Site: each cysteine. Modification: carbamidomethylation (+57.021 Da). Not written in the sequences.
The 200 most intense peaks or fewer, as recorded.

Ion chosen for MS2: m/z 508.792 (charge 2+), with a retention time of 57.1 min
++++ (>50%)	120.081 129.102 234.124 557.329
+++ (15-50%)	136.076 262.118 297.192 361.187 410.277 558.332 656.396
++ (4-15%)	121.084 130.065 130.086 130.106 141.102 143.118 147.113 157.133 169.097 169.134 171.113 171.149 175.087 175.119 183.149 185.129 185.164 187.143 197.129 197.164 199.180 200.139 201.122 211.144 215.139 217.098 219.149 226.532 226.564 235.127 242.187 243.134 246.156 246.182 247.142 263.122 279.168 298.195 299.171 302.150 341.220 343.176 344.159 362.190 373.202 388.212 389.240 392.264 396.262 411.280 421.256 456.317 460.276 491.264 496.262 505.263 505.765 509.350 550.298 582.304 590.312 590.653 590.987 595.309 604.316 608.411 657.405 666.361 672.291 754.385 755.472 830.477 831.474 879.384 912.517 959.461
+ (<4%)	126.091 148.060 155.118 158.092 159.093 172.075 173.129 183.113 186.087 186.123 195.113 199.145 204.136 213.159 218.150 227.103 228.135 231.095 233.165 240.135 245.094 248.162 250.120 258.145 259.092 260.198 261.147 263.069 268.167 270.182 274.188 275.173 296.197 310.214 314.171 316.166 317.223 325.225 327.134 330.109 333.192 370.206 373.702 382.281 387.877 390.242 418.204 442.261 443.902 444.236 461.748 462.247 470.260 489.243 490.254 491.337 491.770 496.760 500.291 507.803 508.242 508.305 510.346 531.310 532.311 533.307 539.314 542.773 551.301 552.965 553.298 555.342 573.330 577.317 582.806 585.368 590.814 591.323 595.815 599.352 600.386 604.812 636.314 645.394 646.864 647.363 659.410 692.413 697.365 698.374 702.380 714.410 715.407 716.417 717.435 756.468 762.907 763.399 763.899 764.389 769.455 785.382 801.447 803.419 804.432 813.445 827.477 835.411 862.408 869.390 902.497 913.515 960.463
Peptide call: NFVVPAKIE (confidence 99%)
PTMs: none
Formula: C48H77N11O13
Matched intensity: 41%
Bonds covered: 7 of 8
Organism: Fervidobacterium pennivorans
Cleavage: one end was not made by the enzyme
Marked peaks: 120.081 -> imm(F) | 121.084 -> imm(F) 13C | 148.060 -> y1 | 234.124 -> a2 | 235.127 -> a2 13C | 243.134 -> y2-H2O | 245.094 -> b2-NH3 | 261.147 -> y2 | 262.118 -> b2 | 263.122 -> b2 13C | 268.167 -> internal-VPA | 279.168 -> y5²⁺ | 296.197 -> internal-VVP | 297.192 -> internal-PAK | 298.195 -> internal-PAK 13C | 333.192 -> a3 | 343.176 -> b3-H2O | 344.159 -> b3-NH3 | 361.187 -> b3 | 362.190 -> b3 13C | 389.240 -> y3 | 390.242 -> y3 13C | 396.262 -> internal-VPAK | 410.277 -> internal-PAKI | 411.280 -> internal-PAKI 13C | 442.261 -> y4-H2O | 460.276 -> y4 | 539.314 -> y5-H2O | 557.329 -> y5 | 558.332 -> y5 13C | 656.396 -> y6 | 657.405 -> y6 13C | 755.472 -> y7

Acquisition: The sample under study is from Fervidobacterium pennivorans DSM 9078. Recorded for this sample: strain: DSM 9078; genome: CP003260. Cleavage enzyme: trypsin. The experiment used Orbitrap Exploris 480 as its mass spectrometer.